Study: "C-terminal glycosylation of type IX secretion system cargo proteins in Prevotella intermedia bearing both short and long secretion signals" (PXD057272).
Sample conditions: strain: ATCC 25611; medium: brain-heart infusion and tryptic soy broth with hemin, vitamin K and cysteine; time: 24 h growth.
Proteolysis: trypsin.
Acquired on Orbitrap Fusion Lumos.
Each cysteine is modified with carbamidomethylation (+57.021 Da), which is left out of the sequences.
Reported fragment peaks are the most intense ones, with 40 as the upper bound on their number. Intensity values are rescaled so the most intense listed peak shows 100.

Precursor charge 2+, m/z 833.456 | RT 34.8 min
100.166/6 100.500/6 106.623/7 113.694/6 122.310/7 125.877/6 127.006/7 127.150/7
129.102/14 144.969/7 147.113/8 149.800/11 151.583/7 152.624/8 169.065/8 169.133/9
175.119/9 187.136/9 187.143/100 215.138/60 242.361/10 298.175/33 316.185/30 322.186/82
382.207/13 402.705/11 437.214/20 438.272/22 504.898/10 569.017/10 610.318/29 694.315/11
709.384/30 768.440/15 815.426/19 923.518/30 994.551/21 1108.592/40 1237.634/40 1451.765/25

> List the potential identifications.
TLTLENATIVGDKYK (confidence 0.99)

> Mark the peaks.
{"y1": 147.113, "y3": 438.272, "y5": 610.318, "y6": 709.384, "y8": 923.518, "y9": 994.551, "y10": 1108.592, "y11": 1237.634, "y13": 1451.765, "b2": 215.138, "b3": 316.185, "y1-H2O": 129.102, "b3-H2O": 298.175, "a2": 187.143}

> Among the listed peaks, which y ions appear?
y1, y3, y5, y6, y8, y9, y10, y11 and y13.

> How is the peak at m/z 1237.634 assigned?
The signal at m/z 1237.634 is annotated y11: the last 11 residues (ENATIVGDKYK), charge 1+.